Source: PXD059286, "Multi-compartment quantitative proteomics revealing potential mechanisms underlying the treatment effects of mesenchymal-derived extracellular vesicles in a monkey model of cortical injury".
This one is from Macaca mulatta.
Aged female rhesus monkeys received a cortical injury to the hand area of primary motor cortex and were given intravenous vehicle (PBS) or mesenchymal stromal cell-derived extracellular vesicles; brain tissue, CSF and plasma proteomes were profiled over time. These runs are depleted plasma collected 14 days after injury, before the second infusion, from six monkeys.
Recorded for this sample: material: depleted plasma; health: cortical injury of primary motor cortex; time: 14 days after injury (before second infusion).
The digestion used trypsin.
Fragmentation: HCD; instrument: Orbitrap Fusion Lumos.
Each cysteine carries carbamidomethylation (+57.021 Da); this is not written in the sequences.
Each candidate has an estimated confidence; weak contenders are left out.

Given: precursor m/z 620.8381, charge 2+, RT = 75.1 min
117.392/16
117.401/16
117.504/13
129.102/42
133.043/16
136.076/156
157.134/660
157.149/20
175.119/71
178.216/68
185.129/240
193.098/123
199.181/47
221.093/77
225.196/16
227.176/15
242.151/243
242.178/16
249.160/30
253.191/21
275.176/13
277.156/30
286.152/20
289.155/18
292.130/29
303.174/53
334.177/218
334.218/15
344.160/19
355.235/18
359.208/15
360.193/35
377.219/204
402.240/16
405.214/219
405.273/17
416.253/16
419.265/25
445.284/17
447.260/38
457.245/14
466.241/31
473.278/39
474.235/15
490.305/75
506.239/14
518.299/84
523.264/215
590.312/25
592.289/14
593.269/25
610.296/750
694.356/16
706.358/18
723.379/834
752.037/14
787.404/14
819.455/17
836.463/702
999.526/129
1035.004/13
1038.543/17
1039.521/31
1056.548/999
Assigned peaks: 175.119: y1 | 303.174: y2 | 466.241: y3 | 523.264: y4 | 610.296: y5 | 723.379: y6 | 836.463: y7 | 999.526: y8 | 1056.548: y9 | 185.129: b2 | 242.151: b3 | 405.214: b4 | 518.299: b5 | 286.152: y2-NH3 | 506.239: y4-NH3 | 592.289: y5-H2O | 593.269: y5-NH3 | 706.358: y6-NH3 | 1038.543: y9-H2O | 1039.521: y9-NH3 | 157.134: a2 | 377.219: a4 | 490.305: a5 | 193.098: int. GY-CO | 199.181: int. LI-CO | 221.093: int. GY | 227.176: int. LI | 249.160: int. YL-CO | 277.156: int. YL | 292.130: int. YQ | 334.177: int. IGY | 447.260: int. IGYL | 136.076: Imm-Y
Top candidate: AIGYLISGYQR - near certain, 99%
Modified residues: none
Monoisotopic mass: 1239.6612 Da
Intensity explained: 91%
Protein match: PZP alpha-2-macroglobulin like (LOC100430319, A0A1D5QF45)
Protein's organism: Macaca mulatta
Precursor neutral mass: 1239.662 Da